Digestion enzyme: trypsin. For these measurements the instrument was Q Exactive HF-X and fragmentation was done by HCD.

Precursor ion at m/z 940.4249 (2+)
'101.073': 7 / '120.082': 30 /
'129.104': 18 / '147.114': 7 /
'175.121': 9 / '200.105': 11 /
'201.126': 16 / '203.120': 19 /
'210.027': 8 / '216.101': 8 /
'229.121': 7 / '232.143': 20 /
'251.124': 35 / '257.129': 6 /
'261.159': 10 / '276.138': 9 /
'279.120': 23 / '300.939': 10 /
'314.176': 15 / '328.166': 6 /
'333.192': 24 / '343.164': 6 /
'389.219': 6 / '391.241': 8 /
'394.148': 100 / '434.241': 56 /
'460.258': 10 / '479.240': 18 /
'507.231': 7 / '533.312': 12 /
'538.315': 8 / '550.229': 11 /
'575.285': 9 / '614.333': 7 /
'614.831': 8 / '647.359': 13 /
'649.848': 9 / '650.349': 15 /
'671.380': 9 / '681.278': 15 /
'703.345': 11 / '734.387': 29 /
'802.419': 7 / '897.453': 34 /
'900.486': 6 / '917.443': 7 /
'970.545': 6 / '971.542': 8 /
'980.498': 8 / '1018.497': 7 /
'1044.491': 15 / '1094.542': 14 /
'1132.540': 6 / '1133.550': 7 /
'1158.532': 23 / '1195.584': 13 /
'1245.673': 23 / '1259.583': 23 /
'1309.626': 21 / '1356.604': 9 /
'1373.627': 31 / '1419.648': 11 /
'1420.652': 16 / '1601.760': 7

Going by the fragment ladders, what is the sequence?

The neutral mass is 1878.835 Da for the 2+ precursor at m/z 940.4249.

y series read C-terminus first; origin at water plus a proton (19.018):
y1 175.121: +156.103 = R
y2 232.143: +57.022 = G
y3 333.192: +101.049 = T
y4 434.241: +101.049 = T
y5 533.312: +99.071 = V
y6 647.359: +114.047 = N
y7 734.387: +87.028 = S
y8 897.453: +163.066 = Y
y9 1044.491: +147.038 = M(+15.99)
y10 1158.532: +114.041 = N
y11 1259.583: +101.051 = T
y12 1373.627: +114.044 = N
Taking the last y ion from MH+ leaves 506.22 = a gap, not read here

In the b series, reading runs from the N-terminus and begins at a proton (1.007):
b2 279.120: +278.113 = a gap that could be F + M
b3 394.148: +115.028 = D
b4 507.231: +113.083 = L/I

That gives <gap 278.113>DLNTNM[Oxidation]YSNVTTGR; these steps do not settle the rest. Read L as L or I.

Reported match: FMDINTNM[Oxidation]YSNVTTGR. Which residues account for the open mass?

278.113 Da is FM, whose residues add up to 278.109.
Its calculated mass is 1878.824 Da, and the precursor gives 1878.835.

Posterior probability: 90%
Fragment assignments: 120.082 (Imm-F), 175.121 (y1), 201.126 (int. VT), 216.101 (int. NT), 229.121 (int. DI), 232.143 (y2), 251.124 (a2), 279.120 (b2), 333.192 (y3), 343.164 (int. DIN), 394.148 (b3), 434.241 (y4), 479.240 (a4), 507.231 (b4), 533.312 (y5), 647.359 (y6), 734.387 (y7), 897.453 (y8), 1044.491 (y9), 1094.542 (y10-CH4SO), 1158.532 (y10), 1195.584 (y11-CH4SO), 1259.583 (y11), 1309.626 (y12-CH4SO), 1356.604 (y12-NH3), 1373.627 (y12)